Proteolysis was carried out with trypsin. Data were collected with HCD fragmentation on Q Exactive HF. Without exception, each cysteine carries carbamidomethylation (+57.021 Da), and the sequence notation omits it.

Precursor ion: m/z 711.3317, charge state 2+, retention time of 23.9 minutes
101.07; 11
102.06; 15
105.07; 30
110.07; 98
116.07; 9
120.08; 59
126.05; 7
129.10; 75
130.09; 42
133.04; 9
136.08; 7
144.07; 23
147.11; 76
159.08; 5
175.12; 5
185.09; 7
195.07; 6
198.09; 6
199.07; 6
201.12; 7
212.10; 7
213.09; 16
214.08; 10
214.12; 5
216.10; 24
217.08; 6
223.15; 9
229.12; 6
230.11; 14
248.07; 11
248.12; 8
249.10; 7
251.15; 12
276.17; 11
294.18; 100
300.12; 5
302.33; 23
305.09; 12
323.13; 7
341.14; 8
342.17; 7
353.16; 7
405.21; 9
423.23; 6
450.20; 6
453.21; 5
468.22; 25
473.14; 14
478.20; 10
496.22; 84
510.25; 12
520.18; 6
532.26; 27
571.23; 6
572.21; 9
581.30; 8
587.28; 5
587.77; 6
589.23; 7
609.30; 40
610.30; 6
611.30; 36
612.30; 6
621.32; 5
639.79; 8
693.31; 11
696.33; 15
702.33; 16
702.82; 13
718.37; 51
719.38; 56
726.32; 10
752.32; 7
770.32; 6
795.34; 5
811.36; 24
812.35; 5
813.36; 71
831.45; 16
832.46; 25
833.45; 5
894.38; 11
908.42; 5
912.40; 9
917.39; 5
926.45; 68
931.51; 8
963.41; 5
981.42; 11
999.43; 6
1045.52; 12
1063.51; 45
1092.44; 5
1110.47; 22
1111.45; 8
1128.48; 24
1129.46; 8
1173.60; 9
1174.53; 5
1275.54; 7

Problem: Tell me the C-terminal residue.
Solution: Lysine, symbol K.

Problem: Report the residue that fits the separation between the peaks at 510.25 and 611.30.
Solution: Difference 101.05, in line with threonine (T) (residue mass 101.05).

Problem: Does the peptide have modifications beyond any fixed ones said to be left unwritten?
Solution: Yes, the following: acetylation on the N-terminus.

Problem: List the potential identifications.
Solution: (+42.01)-TSQHLSDTSEFK
Posterior probability: 0.99

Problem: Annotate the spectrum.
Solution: 101.07 Imm-Q, 102.06 Imm-E, 110.07 Imm-H, 116.07 a_1, 120.08 Imm-F, 129.10 y_1-H2O, 130.09 y_1-NH3, 144.07 b_1, 147.11 y_1, 198.09 internal SQ-H2O, 199.07 internal DT-H2O, 201.12 internal LS, 213.09 b_2-H2O, 216.10 internal SQ, 217.08 internal DT, 223.15 internal HL-CO, 251.15 internal HL, 276.17 y_2-H2O, 294.18 y_2, 341.14 b_3-H2O, 353.16 internal SQH, 405.21 y_3-H2O, 423.23 y_3, 453.21 internal HLSD, 468.22 a_4, 478.20 b_4-H2O, 496.22 b_4, 510.25 y_4, 532.26 y_9 2+, 587.28 y_10-H2O 2+, 587.77 y_10-NH3 2+, 609.30 b_5, 611.30 y_5, 639.79 y_11 2+, 696.33 b_6, 702.33 parent-H2O 2+, 702.82 parent-NH3 2+, 795.34 y_7-H2O, 811.36 b_7, 813.36 y_7, 894.38 b_8-H2O, 912.40 b_8, 926.45 y_8, 981.42 b_9-H2O, 999.43 b_9, 1063.51 y_9, 1110.47 b_10-H2O, 1111.45 b_10-NH3, 1128.48 b_10, 1174.53 y_10-NH3, 1275.54 b_11